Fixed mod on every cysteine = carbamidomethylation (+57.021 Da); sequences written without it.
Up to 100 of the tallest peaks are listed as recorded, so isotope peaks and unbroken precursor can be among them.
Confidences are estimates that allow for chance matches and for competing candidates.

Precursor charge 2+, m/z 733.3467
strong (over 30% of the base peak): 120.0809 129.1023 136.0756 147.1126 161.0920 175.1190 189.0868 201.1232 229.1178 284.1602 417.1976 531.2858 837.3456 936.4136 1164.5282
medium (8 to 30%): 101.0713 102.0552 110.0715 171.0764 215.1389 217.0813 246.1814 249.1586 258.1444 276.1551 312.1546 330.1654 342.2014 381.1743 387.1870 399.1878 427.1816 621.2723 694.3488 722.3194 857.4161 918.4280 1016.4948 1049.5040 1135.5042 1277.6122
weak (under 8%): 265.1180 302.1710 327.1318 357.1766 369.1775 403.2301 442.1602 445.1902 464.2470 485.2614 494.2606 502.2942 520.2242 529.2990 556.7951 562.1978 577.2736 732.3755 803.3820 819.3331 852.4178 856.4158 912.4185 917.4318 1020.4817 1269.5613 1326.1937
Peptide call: STLDLVDTTDEEK
ID confidence: confident
Mods: none
Molecular formula: C60H100N14O28
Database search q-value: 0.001
Species: Capra hircus
Precursor neutral mass: 1464.679 Da
Stretches of unproven order: S1-T2, D10-E11
Explained peaks: y1-H2O+ = 129.1023; y8+ = 936.4136; y7+ = 837.3456; b2+ = 189.0868; y1+ = 147.1126; y10+ = 1164.5282; a2+ = 161.0920; b3-H2O+ = 284.1602; int LD = 229.1178; b4+ = 417.1976; int LD-CO = 201.1232; b2-H2O+ = 171.0764; int DT = 217.0813; imm. E = 102.0552; y9+ = 1049.5040; y6+ = 722.3194; b4-H2O+ = 399.1878; int TL = 215.1389; int LDL = 342.2014; y2-H2O+ = 258.1444; y2+ = 276.1551; int TLD-H2O = 312.1546; y3-H2O+ = 387.1870; int TLD = 330.1654; y5+ = 621.2723; y11+ = 1277.6122; y4+ = 520.2242; b3+ = 302.1710; y7-H2O+ = 819.3331

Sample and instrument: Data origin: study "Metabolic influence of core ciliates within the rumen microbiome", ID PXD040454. Taxonomy: Capra hircus. Recorded for this sample: material: rumen fluid. The digesting enzyme was trypsin. Data acquired on Q Exactive HF.